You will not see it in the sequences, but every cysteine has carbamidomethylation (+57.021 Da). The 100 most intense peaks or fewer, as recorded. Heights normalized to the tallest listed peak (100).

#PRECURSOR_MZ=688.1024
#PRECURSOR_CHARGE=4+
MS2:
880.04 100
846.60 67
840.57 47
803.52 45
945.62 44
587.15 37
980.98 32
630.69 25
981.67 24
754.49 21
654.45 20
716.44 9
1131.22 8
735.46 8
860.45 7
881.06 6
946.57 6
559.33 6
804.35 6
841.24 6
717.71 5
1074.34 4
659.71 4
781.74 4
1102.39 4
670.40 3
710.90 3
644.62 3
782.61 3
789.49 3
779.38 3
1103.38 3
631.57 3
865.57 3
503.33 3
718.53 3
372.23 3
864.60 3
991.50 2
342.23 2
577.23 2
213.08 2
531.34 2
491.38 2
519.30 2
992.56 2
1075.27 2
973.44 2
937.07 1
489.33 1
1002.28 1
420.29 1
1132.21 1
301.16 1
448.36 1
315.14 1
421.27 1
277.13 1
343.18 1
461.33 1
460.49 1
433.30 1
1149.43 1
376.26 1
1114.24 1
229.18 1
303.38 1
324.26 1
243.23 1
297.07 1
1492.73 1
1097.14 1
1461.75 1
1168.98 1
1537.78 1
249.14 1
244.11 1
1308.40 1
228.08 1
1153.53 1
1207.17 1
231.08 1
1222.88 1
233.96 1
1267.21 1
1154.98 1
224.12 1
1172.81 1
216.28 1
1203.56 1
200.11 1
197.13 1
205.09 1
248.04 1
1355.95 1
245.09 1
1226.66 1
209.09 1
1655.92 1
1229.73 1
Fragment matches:
213.08 b2
342.23 b3
587.15 y15 3+
630.69 y16 3+
644.62 y11 2+
654.45 y17 3+
716.44 y18 3+
735.46 y6
754.49 y20 3+
789.49 b7
803.52 y21 3+
840.57 y22-H2O 3+
846.60 y22 3+
860.45 b8
864.60 y7
880.04 y15 2+
945.62 y16 2+
980.98 y17 2+
991.50 b9
992.56 b9 13C
1074.34 y18 2+
1131.22 y20 2+
Leading candidate: IVEFGGWAMPVQFSSIK[+8.0142]EEHNAVR[+10.0083], probability 0.99
Modifications: a heavy SILAC label on K17 and a heavy SILAC label on R24 | Calculated monoisotopic mass: 2748.3813 Da | Mass error: -0.3 ppm | Backbone bonds with an ion: 10 of 23 | Source protein: Aminomethyltransferase (gcvT, A6QH81) | Protein positions: 21-44 | Residues whose order the peaks leave open: I1-V2, P10-F13, S14-K17, E19-R24

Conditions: The sample under study is from Staphylococcus aureus subsp. aureus str. Newman. Recorded for this sample: strain: Newman; material: cells; medium: chemically defined medium without methionine; treatment: methionine addition after methionine deprivation; dose: 10 mM methionine. The proteins were cleaved with trypsin. Fragment masses are of low resolution, good to about 0.5 m/z.